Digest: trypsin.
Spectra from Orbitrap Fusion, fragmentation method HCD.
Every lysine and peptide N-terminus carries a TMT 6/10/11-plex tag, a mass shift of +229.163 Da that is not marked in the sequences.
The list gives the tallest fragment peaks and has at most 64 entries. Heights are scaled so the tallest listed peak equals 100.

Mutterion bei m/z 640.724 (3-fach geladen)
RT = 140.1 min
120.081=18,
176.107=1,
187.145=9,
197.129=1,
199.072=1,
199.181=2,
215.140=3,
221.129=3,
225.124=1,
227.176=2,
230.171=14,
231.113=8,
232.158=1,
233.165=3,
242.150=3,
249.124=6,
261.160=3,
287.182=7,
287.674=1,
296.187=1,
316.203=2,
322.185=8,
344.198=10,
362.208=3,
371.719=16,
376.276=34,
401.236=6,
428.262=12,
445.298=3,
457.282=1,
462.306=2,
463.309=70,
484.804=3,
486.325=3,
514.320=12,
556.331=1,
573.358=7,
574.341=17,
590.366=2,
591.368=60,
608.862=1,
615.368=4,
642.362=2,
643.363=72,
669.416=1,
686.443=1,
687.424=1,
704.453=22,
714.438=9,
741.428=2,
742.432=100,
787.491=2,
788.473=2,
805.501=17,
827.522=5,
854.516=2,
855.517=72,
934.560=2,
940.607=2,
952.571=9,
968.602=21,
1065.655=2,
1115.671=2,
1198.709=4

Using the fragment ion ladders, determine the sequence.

In neutral form, the 3+ precursor at m/z 640.724 has a mass of 1919.150 Da.

Series: y; read from: C-terminus; start: water plus a proton (19.018):
y1 376.276: +357.258 = K(+229.16)
y2 463.309: +87.033 = S
y3 591.368: +128.059 = Q
y4 704.453: +113.085 = L/I
y5 805.501: +101.048 = T
y6 952.571: +147.070 = F
y7 1065.655: +113.084 = L/I
End of the y ladder to MH+: 854.50 = a gap, left open

b ladder as read from the N-terminus, with a proton (1.007) as the base:
b2 401.236: +400.229 = a gap that may be G + N, after taking off the terminal +229.16 (this step gives no order)
b3 514.320: +113.084 = L/I
b4 643.363: +129.043 = E
b5 742.432: +99.069 = V
b6 855.517: +113.085 = L/I
b7 968.602: +113.085 = L/I
b8 1115.671: +147.069 = F

What the steps support is (400.229 Da)LEVLLFTLQSK; they leave the rest open. I and L are not distinguished.

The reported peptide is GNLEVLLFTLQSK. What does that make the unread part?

400.229 = [TMT6plex]-GN (calculated 400.227)
Peptide mass: 1919.150 Da (calculated).

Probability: 99%
Ions assigned: 376.276 is y1, 463.309 is y2, 232.158 is y2(2+), 591.368 is y3, 296.187 is y3(2+), 704.453 is y4, 805.501 is y5, 952.571 is y6, 1065.655 is y7, 401.236 is b2, 514.320 is b3, 643.363 is b4, 742.432 is b5, 855.517 is b6, 968.602 is b7, 1115.671 is b8, 445.298 is y2-18, 573.358 is y3-18, 574.341 is y3-17, 287.182 is y3-18(2+), 287.674 is y3-17(2+), 686.443 is y4-18, 687.424 is y4-17, 787.491 is y5-18, 788.473 is y5-17, 934.560 is y6-18, 1198.709 is b9-18, 486.325 is a3, 615.368 is a4, 714.438 is a5, 827.522 is a6, 940.607 is a7, 187.145 is int(TL-28), 197.129 is int(TL-18), 199.181 is int(LL-28), 215.140 is int(TL), 221.129 is int(FT-28), 227.176 is int(LL), 231.113 is int(FT-18), 233.165 is int(LF-28), 242.150 is int(LQ), 249.124 is int(FT), 261.160 is int(LF), 344.198 is int(LFT-18), 362.208 is int(LFT), 120.081 is imm F, 230.171 is intact tag